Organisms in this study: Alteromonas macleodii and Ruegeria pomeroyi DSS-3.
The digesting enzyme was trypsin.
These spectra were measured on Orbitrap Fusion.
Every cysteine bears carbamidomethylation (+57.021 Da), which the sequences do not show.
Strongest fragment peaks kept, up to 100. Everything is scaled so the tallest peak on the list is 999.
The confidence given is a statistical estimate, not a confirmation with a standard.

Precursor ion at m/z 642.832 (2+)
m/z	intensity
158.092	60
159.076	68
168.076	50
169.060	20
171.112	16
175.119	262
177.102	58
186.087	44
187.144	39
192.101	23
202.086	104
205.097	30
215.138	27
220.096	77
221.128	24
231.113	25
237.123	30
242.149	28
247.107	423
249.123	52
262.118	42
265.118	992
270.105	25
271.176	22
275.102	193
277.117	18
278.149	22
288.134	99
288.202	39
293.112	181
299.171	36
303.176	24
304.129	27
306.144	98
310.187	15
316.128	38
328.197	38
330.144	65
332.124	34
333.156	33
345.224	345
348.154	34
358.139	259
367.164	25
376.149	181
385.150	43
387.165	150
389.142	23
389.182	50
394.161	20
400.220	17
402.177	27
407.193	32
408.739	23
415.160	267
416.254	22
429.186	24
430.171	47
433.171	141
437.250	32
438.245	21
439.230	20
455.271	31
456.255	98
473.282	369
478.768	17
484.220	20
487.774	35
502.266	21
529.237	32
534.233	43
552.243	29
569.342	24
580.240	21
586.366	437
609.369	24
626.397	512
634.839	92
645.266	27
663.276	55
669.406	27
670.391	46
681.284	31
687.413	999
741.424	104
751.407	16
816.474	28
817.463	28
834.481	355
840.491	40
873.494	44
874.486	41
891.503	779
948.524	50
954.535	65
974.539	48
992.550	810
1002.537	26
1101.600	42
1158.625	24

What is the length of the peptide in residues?
It has 11 residues.

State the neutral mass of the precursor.
Taking the proton mass 1.00728 off the m/z and then multiplying by 2 gives 1283.649 Da.

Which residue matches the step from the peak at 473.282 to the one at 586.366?
The gap equals 113.084 and corresponds to leucine or isoleucine (L/I), which has a residue mass of 113.084.

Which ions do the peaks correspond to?
y1 +R at 175.12, y2 +L at 288.20, y3 +G at 345.22, y4 +Q at 473.28, y5 +L at 586.37, y6 +T at 687.41, y7 +F at 834.48, y8 +G at 891.50, y9 +T at 992.55, b2 +EY at 293.11, b3 +T at 394.16, y1-NH3 at 158.09, y2-NH3 at 271.18, y3-NH3 at 328.20, y4-H2O at 455.27, y4-NH3 at 456.26, y5-NH3 at 569.34, y6-H2O at 669.41, y6-NH3 at 670.39, y7-H2O at 816.47, y7-NH3 at 817.46, y7-H2O^2 at 408.74, y8-H2O at 873.49, y8-H2O^2 at 437.25, y9-H2O at 974.54, y9-H2O^2 at 487.77, b2-H2O at 275.10, b3-H2O at 376.15, b4-H2O at 433.17, b5-H2O at 580.24, b6-H2O at 681.28, a2 at 265.12, int. TG at 159.08, int. GL at 171.11, int. GF-CO at 177.10, int. QG at 186.09, int. TL-CO at 187.14, int. GF at 205.10, int. TL at 215.14, int. FT-CO at 221.13, int. FT-H2O at 231.11, int. LQ at 242.15, int. FT at 249.12, int. TGF-H2O at 288.13, int. LQG at 299.17, int. TGF at 306.14, int. TLQG at 400.22, int. TGFT at 407.19

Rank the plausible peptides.
1) EYTGFTLQGLR (very high)

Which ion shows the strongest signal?
mz=687.413; ion=y6; description=the last 6 residues (TLQGLR), charge 1+

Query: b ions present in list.
b2 and b3.

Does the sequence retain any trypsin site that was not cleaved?
Missed sites: 0.